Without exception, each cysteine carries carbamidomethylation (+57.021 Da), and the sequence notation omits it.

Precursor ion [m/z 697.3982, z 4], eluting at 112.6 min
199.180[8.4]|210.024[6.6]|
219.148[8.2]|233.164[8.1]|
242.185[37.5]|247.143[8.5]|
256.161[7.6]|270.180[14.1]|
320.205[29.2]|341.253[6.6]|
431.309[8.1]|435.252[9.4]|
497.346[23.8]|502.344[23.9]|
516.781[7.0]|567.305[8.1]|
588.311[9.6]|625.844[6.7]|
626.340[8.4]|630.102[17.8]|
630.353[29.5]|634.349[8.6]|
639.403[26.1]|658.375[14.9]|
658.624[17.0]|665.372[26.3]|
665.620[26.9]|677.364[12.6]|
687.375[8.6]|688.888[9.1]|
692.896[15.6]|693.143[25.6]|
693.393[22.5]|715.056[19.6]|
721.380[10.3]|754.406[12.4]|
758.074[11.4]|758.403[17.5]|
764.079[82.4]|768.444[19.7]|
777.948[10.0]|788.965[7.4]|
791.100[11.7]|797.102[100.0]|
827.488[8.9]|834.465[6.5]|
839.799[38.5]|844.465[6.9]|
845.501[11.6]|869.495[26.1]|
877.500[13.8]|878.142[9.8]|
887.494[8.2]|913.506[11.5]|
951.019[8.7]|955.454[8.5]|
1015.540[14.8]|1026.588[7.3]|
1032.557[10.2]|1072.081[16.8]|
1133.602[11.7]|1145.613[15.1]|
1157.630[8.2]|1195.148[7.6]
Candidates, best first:
1. GVLKVFLENVIRDAVTYTEHAKRK, 0.99
Modifications: none; Elemental formula: C126H208N36O35; Calculated monoisotopic mass: 2785.5603 Da; Bond coverage: 16 of 23; Source protein: Histone H4 (H4C1, P62805); Residues: 57-80; Species: Homo sapiens; Observed mass: 2785.564 Da; Residues the ladder does not order: G1-V2, N9-V10, I11-A14, K22-K24
Fragment annotation:
219.148  int(VF-CO)
242.185  a3
247.143  int(VF)
270.180  b3
320.205  y5++
341.253  int(VLK)
431.309  y3
435.252  y7++
497.346  b5
502.344  y4
516.781  y8++
567.305  y9++
630.102  y21++++
630.353  y21++++ isotope
634.349  y16+++
639.403  y5
658.375  y22++++
658.624  y22++++ isotope
677.364  y17+++
692.896  precursor-H2O++++
693.143  precursor-NH3++++
693.393  precursor-NH3++++ isotope
715.056  y18+++
764.079  y19+++
768.444  y6
777.948  b14++
797.102  y20+++
827.488  b15++
839.799  y21+++
844.465  y14++
869.495  y7
877.500  y22+++
951.019  y16++
1015.540  y17++
1032.557  y8
1072.081  y18++
1133.602  y9
1145.613  y19++
1195.148  y20++

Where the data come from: The sample analysed here came from Homo sapiens. Sample details: material: lung tissue; clinical group: adjacent non-malignant lung tissue; method: nanoLC-MS/MS, Q Exactive Plus, data-dependent, label-free. The peptides come from proteins digested with trypsin. Fragmentation: HCD.